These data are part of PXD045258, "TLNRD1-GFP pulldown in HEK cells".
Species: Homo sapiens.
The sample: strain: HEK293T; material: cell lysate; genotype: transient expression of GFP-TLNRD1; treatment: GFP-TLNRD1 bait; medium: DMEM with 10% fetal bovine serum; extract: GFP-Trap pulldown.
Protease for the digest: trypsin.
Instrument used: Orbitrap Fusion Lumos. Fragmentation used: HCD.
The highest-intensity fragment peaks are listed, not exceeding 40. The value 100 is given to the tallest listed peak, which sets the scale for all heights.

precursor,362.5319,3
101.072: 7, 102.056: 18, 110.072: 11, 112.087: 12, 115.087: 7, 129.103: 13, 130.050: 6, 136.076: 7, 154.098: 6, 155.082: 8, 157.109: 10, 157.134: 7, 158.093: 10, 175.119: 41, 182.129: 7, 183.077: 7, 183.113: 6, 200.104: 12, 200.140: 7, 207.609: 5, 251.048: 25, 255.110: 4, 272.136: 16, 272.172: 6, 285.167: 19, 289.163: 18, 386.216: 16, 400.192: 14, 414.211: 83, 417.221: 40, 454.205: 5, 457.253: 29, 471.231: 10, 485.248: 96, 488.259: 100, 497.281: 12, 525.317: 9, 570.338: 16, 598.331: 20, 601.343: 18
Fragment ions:
* 101.072 = Imm-Q
* 102.056 = Imm-E
* 112.087 = Imm-R-NH3
* 157.109 = y(1)-H2O
* 158.093 = y(1)-NH3
* 175.119 = y(1)
* 200.104 = int. AQ
* 207.609 = b(3)(2+)
* 272.136 = y(2)-NH3
* 285.167 = b(2)
* 289.163 = y(2)
* 386.216 = a(3)
* 400.192 = y(3)-NH3
* 414.211 = b(3)
* 417.221 = y(3)
* 457.253 = a(4)
* 471.231 = y(4)-NH3
* 485.248 = b(4)
* 488.259 = y(4)
* 570.338 = a(5)
* 598.331 = b(5)
* 601.343 = y(5)
Peptide candidates: {"RQEAIAQNR": "99%"}
Modified residues: none | Molecular formula: C43H76N18O15 | Calculated monoisotopic mass: 1084.5738 Da | Mass error: +0.1 ppm | Matched intensity: 80% | Cleavages seen: 7 of 8 | Organism: Homo sapiens | Neutral mass: 1084.574 Da